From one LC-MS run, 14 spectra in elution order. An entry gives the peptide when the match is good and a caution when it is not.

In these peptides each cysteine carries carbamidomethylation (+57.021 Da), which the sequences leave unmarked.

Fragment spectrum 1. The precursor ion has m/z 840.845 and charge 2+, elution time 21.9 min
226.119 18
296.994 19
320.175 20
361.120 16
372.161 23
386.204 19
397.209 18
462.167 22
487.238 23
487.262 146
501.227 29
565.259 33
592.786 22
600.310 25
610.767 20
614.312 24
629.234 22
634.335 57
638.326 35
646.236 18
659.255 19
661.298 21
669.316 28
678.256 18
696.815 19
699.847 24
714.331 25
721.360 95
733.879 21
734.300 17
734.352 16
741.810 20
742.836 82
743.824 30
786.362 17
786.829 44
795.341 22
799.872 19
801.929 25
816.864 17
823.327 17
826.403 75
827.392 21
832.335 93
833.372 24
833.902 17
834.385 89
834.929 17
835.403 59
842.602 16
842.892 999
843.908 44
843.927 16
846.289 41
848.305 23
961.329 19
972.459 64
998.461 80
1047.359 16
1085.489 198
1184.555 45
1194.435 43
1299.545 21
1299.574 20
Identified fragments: y5 (487.262), y6 (634.335), y7 (721.360), y8 (835.403), y9 (972.459), b3 (361.120), b4 (462.167), b7 (846.289), b9 (1047.359), b10 (1194.435), b11^2 (646.236), parent-17^2 (832.335), internal PAG (226.119)
Match: (+42.01)-SACTSCHNSFPAGSR
Confidence: confident, 99%
Also possible: -

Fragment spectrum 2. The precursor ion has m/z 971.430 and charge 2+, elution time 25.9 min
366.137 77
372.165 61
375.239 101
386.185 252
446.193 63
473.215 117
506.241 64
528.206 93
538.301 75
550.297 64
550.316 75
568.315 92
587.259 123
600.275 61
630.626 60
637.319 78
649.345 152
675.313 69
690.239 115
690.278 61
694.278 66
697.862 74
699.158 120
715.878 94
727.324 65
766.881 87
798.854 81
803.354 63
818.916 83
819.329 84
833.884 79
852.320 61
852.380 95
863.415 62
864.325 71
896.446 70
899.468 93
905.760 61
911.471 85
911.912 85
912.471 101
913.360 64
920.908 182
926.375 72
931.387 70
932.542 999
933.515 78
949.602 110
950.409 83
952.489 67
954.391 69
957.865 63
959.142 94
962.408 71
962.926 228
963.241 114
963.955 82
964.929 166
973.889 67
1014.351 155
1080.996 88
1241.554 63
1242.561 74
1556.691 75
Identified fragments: y3 (375.239), y4 (538.301), y8^2 (506.241), y10 (1241.554), y13 (1556.691), y14^2 (852.380), y15^2 (920.908), b3 (386.185), b4 (473.215), b5 (587.259), b8 (931.387), y15-18^2 (911.912), b12-17^2 (694.278), b14-17^2 (819.329), parent-18^2 (962.408), parent-17^2 (962.926), internal HFS (372.165), y10 iso1 (1242.561)
Match: THFSNNTESEQEYSLR
Confidence: confident, 99%
Also possible: -

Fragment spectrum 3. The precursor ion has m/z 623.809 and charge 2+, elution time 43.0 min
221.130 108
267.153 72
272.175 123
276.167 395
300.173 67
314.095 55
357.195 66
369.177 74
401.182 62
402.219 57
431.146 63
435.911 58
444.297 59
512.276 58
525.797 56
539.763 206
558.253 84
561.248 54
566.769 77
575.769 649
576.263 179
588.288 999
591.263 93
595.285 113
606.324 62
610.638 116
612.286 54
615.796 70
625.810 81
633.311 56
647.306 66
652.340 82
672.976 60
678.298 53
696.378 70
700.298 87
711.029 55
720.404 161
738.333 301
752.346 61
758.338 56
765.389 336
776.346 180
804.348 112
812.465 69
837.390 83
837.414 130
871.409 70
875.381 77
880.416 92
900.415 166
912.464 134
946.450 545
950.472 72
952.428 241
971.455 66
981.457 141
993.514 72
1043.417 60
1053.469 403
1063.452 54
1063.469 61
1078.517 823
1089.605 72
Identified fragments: y2 (276.167), y5 (595.285), y7 (765.389), y8 (880.416), y9 (981.457), y10 (1078.517), y10^2 (539.763), y11^2 (588.288), b10 (971.455)
Match: APPTDGLFGDTR
Confidence: confident, 99%
Also possible: -

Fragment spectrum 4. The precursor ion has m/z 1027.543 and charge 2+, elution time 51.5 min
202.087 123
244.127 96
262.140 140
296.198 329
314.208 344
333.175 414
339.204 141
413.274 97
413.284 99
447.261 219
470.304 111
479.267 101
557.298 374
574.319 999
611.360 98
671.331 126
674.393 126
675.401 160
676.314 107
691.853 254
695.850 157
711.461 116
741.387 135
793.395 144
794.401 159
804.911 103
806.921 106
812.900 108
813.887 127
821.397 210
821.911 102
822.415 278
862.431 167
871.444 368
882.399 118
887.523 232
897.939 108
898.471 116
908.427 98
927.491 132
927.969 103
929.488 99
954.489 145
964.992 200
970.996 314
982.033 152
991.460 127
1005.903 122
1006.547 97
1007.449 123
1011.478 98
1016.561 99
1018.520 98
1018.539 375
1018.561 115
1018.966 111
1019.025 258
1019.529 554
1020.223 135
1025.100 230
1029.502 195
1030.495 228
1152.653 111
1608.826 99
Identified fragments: y2 (262.140), y3 (333.175), y5 (574.319), y8 (887.523), y10 (1152.653), y15^2 (821.397), y17^2 (927.491), y18^2 (970.996), b3 (314.208), b4 (413.274), b5 (470.304), b15 (1608.826), b15^2 (804.911), b18^2 (954.489), y2-18 (244.127), y5-17 (557.298), y15-17^2 (812.900), y16-17^2 (862.431), b3-18 (296.198), parent-18^2 (1018.539), parent-17^2 (1019.025), parent-17^2 iso1 (1019.529)
Match: ISLVGTGCNHQTLVQLADK
Confidence: confident, 99%
Also possible: -

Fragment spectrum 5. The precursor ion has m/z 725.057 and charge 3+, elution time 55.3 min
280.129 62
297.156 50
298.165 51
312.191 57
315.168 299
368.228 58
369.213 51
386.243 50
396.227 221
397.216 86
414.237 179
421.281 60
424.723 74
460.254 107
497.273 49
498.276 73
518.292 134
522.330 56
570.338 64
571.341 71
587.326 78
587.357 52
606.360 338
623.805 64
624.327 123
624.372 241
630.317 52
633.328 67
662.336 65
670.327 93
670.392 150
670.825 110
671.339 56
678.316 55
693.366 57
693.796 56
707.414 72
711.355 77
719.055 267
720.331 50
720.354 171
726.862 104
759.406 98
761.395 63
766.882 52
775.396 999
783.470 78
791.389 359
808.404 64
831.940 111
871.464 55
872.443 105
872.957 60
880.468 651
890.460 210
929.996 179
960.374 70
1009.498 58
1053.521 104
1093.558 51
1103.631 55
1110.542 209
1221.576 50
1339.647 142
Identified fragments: y4 (518.292), y5 (633.328), y6 (720.354), y7 (791.389), y8 (890.460), y9 (1053.521), y10 (1110.542), y12 (1339.647), y12^2 (670.327), y13^2 (726.862), y14^2 (775.396), y15^2 (831.940), y16^2 (880.468), y17^2 (929.996), b3 (315.168), b4 (414.237), b6 (624.372), y8-18 (872.443), y11-17 (1221.576), y14-17^2 (766.882), y16-18^2 (871.464), b3-18 (297.156), b4-18 (396.227), b6-18 (606.360), parent-18^3 (719.055), internal PIT (312.191), internal PLPI (421.281), internal PITQG (497.273), internal PLPIT (522.330), y12^2 iso1 (670.825)
Match: QSVVPLPITQGYVASDKENK
Confidence: confident, 99%
Also possible: -

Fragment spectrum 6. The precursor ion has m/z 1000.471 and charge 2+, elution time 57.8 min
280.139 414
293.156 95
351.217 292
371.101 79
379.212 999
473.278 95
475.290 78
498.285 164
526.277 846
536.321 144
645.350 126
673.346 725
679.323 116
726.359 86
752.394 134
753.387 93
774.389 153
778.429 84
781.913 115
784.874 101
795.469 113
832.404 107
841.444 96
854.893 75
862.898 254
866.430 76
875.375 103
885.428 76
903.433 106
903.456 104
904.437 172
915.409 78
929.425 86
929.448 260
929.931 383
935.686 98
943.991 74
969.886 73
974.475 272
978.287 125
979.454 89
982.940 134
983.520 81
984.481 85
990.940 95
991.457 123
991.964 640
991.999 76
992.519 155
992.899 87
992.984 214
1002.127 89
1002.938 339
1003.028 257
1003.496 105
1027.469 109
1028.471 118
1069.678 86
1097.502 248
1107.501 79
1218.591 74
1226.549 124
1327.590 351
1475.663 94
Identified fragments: y4 (536.321), y6 (752.394), y7 (866.430), y9 (1097.502), y10 (1226.549), y11 (1327.590), y15^2 (929.425), b3 (280.139), b4 (379.212), b5 (526.277), b6 (673.346), b7 (774.389), b8 (903.433), b9 (974.475), b15^2 (862.898), b8-18 (885.428), a4 (351.217), a5 (498.285), a6 (645.350), parent-18^2 (991.457), parent-17^2 (991.964)
Match: AAHVFFTEACNSELFTR
Confidence: confident, 99%
Also possible: -

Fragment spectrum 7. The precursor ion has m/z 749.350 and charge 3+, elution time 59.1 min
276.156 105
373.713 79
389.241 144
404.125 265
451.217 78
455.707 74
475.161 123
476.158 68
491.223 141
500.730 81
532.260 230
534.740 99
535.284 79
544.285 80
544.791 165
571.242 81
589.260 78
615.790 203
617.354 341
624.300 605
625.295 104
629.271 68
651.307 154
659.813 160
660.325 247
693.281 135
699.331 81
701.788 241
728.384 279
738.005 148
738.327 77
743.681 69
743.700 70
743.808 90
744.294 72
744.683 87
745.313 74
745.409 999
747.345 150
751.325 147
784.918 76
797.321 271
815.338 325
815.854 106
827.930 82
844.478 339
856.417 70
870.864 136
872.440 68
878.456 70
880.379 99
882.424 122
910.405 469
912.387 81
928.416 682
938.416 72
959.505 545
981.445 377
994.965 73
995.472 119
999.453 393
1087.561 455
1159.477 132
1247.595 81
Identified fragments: y2 (276.156), y3 (389.241), y5 (617.354), y6 (745.409), y7 (844.478), y8 (959.505), y9 (1087.561), y9^2 (544.285), y10 (1247.595), y10^2 (624.300), y11^2 (659.813), y17^2 (994.965), b5 (629.271), b6 (744.294), b7 (815.338), b8 (928.416), b9 (999.453), b10 (1159.477), b12^2 (701.788), b13^2 (751.325), y6-17 (728.384), y9-18^2 (535.284), y10-17^2 (615.790), y11-17^2 (651.307), b7-18 (797.321), b8-18 (910.405), b8-18^2 (455.707), b9-18 (981.445), b9-18^2 (491.223), b10-18^2 (571.242), b12-17^2 (693.281), b15-18^2 (870.864), parent-17^3 (743.681), internal CQD (404.125), internal ACQD (475.161), y17^2 iso1 (995.472)
Match: EQSFHDAIACQDVQEVLEK
Confidence: confident, 99%
Also possible: -

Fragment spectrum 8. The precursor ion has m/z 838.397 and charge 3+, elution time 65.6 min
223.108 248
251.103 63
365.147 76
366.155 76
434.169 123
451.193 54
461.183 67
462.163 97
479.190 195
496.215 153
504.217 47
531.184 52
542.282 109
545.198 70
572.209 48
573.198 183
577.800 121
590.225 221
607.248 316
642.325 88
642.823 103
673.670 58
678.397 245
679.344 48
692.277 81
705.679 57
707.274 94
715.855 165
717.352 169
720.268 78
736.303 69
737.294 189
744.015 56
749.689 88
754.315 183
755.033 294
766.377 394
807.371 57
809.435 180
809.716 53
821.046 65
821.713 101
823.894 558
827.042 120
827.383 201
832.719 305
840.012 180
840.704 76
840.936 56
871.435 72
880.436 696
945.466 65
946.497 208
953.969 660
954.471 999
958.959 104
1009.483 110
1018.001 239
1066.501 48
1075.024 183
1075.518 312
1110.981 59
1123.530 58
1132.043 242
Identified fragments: y11^2 (642.325), y12^2 (715.855), y13^2 (766.377), y14^2 (823.894), y15^2 (880.436), y16^2 (953.969), y17^2 (1018.001), y18^2 (1075.024), y19^2 (1132.043), y19^3 (755.033), b2 (251.103), b3 (365.147), b4 (479.190), b5 (607.248), b6 (754.315), y15-18^2 (871.435), y17-17^2 (1009.483), y18-17^2 (1066.501), y19-17^2 (1123.530), b4-18 (461.183), b4-17 (462.163), b5-17 (590.225), b6-18 (736.303), b6-17 (737.294), a2 (223.108), a4 (451.193), parent-17^3 (832.719), y11^2 iso1 (642.823), y16^2 iso1 (954.471), y18^2 iso1 (1075.518)
Match: SYNNQFLDTFDAHHMAIYAVR
Confidence: fairly confident, 90%
Also possible: -

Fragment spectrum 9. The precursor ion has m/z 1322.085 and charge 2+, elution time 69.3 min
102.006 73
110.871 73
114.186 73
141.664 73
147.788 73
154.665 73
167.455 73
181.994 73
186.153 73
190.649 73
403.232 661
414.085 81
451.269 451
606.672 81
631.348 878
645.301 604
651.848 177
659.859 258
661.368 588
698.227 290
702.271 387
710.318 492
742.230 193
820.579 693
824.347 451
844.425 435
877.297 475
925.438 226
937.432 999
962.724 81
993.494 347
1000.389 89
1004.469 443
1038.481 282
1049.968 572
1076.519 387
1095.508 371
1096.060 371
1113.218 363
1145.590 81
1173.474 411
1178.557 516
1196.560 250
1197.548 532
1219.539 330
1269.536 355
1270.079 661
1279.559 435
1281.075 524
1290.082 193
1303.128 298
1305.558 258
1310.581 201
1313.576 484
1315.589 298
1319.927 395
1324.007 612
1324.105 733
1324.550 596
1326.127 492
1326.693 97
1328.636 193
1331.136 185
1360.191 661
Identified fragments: y7 (824.347), y8 (937.432), y9 (1038.481), y10 (1095.508), y11 (1196.560), y12 (1310.581), y20^2 (1173.474), b6 (631.348), b10 (1219.539), parent-64^2 (1290.082), parent-17^2 (1313.576)
Match: LALAFDM(+15.99)YDYNNTGTIDTNEM(+15.99)AK
Confidence: fairly confident, 90%
Also possible: -

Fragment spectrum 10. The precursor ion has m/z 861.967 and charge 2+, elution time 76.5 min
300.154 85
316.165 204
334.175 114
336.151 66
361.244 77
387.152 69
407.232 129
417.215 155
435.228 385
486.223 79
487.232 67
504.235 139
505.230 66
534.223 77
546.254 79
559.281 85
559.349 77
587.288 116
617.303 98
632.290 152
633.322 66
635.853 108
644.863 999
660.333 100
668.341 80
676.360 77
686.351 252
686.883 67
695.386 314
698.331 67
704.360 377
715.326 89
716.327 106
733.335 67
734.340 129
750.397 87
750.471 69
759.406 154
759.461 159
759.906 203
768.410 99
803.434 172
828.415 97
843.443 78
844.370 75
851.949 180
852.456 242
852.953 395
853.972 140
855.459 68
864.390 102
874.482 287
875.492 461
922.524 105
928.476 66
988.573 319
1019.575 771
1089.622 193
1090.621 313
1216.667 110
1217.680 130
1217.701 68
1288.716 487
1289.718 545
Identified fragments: y3 (361.244), y6 (750.471), y8 (922.524), y9 (1019.575), y10 (1090.621), y12 (1288.716), y12^2 (644.863), y13^2 (695.386), b3 (334.175), b4 (435.228), b6 (633.322), b7 (704.360), y12-18^2 (635.853), y14-18^2 (759.906), y15-18^2 (803.434), b3-18 (316.165), b4-18 (417.215), b7-18 (686.351), parent-18^2 (852.953), internal TPT (300.154), internal PGDYL (546.254), y12 iso1 (1289.718)
Match: VSFTPTAPGDYLITIK
Confidence: fairly confident, 90%
Also possible: -
Further peaks fit a co-eluting peptide: VSSETQTIDSLDALLK (2+), giving b6 (632.290), b7 (733.335), y7 (759.461), y8 (874.482)

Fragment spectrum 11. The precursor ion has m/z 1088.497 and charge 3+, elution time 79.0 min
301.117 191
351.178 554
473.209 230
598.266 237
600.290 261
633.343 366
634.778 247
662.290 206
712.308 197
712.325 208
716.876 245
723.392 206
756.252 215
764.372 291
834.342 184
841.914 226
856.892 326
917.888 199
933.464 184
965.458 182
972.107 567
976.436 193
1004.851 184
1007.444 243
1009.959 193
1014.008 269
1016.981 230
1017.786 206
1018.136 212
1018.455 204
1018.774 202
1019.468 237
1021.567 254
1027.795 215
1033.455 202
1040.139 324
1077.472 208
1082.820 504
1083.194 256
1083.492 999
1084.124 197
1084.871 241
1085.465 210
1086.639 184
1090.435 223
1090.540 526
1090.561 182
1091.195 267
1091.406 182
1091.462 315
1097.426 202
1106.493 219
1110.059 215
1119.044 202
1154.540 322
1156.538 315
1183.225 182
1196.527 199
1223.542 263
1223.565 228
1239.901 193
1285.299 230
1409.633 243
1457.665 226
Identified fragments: y5 (633.343), b3 (351.178), b12^2 (662.290), b18^2 (1033.455), y19-18^2 (1156.538), b16-17^2 (917.888), parent-17^3 (1082.820)
Match: VNHPGSVDQMEEVWENVDHLEADQFNPK
Confidence: tentative, 60%
Also possible: -

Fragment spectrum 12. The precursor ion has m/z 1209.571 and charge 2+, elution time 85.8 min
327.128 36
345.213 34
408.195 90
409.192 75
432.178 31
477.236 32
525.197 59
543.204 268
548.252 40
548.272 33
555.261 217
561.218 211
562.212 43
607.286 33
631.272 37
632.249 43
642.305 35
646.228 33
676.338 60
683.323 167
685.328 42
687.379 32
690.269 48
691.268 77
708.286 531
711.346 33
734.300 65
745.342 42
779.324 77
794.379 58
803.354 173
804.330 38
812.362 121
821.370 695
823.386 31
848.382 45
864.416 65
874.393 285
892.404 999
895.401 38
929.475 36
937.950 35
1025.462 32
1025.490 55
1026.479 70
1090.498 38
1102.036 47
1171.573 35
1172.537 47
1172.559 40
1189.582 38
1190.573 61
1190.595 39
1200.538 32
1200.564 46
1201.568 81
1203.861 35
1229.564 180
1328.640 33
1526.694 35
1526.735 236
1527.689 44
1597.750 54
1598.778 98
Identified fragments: y3 (408.195), y4 (555.261), y5 (683.323), y6 (812.362), y8 (1025.462), y9 (1172.537), y10 (1229.564), y11 (1328.640), y13 (1526.735), y14 (1597.750), b7 (821.370), b8 (892.404), b10 (1090.498), b11 (1189.582), b7-18 (803.354), b7-17 (804.330), b8-18 (874.393), b11-18 (1171.573), a8 (864.416), parent-18^2 (1200.564), b11 iso1 (1190.595)
Match: ETQSEFVAPTVGFNVEQFTCK
Confidence: confident, 99%
Also possible: -

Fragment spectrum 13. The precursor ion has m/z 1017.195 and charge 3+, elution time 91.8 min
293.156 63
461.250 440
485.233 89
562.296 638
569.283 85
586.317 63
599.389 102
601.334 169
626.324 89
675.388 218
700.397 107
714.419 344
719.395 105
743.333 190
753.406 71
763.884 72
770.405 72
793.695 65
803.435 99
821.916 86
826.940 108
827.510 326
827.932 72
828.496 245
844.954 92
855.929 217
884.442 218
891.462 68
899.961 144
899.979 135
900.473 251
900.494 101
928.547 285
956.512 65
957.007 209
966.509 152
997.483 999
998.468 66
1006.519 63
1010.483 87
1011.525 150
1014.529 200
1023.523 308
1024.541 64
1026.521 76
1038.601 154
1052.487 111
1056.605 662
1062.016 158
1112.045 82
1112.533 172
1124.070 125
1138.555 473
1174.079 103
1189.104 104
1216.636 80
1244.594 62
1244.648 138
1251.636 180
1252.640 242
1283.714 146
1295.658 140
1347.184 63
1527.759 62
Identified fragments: y3 (461.250), y4 (562.296), y5 (675.388), y6 (803.435), y7 (966.509), y8 (1023.523), y9 (1138.555), y10 (1251.636), y10^2 (626.324), y12^2 (763.884), y14^2 (855.929), y15^2 (884.442), y17^2 (997.483), y19^2 (1112.045), b16^2 (899.961), b17^2 (956.512), b20^2 (1124.070), b22^2 (1244.648), b15-18^2 (826.940), b16-17^2 (891.462), parent-17^3 (1011.525), y10 iso1 (1252.640)
Match: DLRPFVVTQPEGPSFQIDGYQITWQK
Confidence: confident, 99%
Also possible: -

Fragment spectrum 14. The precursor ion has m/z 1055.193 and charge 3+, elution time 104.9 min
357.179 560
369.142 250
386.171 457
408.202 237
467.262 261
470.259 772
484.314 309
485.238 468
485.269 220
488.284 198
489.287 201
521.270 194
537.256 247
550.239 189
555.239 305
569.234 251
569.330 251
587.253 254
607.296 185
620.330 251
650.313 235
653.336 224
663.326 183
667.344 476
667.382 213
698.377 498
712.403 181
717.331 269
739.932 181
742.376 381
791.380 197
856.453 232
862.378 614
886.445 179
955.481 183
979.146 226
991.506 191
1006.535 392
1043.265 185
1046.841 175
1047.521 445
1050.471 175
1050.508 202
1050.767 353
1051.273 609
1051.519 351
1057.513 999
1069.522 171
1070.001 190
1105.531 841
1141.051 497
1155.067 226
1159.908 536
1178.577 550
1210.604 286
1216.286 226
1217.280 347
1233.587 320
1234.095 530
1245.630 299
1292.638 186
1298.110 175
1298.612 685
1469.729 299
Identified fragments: y5 (653.336), y8 (1050.471), y17^2 (1069.522), y20^2 (1233.587), y21^2 (1298.110), y24^3 (979.146), b3 (357.179), b4 (470.259), b5 (569.330), b6 (698.377), b8 (955.481), y4-17 (521.270), y20^2 iso1 (1234.095)
Match: VEQIVEWAAEQQVYVILDMHEDLYSR
Confidence: fairly confident, 90%
Also possible: -

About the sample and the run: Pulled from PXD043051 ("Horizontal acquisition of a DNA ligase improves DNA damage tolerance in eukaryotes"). The sample was sourced from Adineta vaga. The sample: material: whole animal soluble protein extract. Enzyme used for proteolysis: trypsin. Spectra were acquired on timsTOF Pro.